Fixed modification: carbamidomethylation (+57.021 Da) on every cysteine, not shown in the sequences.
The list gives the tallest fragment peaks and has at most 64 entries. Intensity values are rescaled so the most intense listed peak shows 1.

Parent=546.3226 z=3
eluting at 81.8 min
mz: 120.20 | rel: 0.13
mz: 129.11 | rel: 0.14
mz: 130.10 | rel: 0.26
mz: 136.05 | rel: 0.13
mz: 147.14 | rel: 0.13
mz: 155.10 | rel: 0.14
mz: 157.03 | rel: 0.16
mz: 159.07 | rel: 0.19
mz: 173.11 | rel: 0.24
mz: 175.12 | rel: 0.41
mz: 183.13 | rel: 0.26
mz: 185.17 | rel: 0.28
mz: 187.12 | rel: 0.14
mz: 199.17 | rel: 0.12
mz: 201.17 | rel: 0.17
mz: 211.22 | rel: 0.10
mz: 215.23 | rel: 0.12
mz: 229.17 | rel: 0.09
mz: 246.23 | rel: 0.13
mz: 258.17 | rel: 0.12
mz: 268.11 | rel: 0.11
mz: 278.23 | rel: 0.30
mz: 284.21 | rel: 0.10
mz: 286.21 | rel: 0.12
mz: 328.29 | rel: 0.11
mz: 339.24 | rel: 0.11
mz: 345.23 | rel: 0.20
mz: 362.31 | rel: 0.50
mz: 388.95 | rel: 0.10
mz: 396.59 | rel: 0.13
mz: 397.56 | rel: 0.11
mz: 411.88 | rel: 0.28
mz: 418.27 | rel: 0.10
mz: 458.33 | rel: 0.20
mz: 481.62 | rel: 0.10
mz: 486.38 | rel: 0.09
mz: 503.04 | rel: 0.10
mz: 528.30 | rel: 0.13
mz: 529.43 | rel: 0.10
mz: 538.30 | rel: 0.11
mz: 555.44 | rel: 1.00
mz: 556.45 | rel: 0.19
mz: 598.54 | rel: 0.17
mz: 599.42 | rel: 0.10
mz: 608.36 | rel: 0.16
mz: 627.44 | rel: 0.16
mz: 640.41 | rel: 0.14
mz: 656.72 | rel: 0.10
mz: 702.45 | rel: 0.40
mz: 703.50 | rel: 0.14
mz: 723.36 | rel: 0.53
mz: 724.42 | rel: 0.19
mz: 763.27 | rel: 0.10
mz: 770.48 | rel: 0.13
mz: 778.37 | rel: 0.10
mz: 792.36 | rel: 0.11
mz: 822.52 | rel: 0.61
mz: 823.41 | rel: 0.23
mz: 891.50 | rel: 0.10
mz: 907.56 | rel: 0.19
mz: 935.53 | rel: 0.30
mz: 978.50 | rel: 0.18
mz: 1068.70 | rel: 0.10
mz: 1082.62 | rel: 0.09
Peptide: PGSRPLDVIFPIVAR
Certainty: very strong
Mods: none
Monoisotopic mass: 1635.9461 Da
Error: -0.1 ppm
Share of listed intensity explained: 55%
From protein: Immunogenic protein MPB64/MPT64 (MSMEG_1051, A0QRB0)
Species: Mycolicibacterium smegmatis
Precursor neutral mass: 1635.946 Da
What each peak is: {"120.20": "imm(F)", "155.10": "b(2)", "173.11": "y(3)^2", "175.12": "y(1)", "229.17": "y(2)-NH3", "246.23": "y(2)", "278.23": "y(5)^2", "345.23": "y(3)", "362.31": "b(7)^2", "411.88": "b(8)^2", "458.33": "y(4)", "538.30": "y(5)-NH3", "555.44": "y(5)", "556.45": "y(5) iso1", "608.36": "b(6)", "702.45": "y(6)", "703.50": "y(6) iso1", "723.36": "b(7)", "724.42": "b(7) iso1", "770.48": "y(14)^2", "822.52": "b(8)", "823.41": "b(8) iso1", "935.53": "b(9)", "1082.62": "b(10)"}

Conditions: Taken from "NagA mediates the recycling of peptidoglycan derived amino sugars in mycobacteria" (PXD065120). Species sampled: Mycolicibacterium smegmatis. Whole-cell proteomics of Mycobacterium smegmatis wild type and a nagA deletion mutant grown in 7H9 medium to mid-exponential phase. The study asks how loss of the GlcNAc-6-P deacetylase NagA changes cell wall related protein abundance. Recorded for this sample: material: whole cells; medium: Middlebrook 7H9; time: mid-exponential phase (OD600 0.8); genotype: nagA deletion mutant. Proteins were proteolysed with trypsin. The experiment used Orbitrap Fusion as its mass spectrometer. Expect fragment mass errors of up to 0.5 m/z.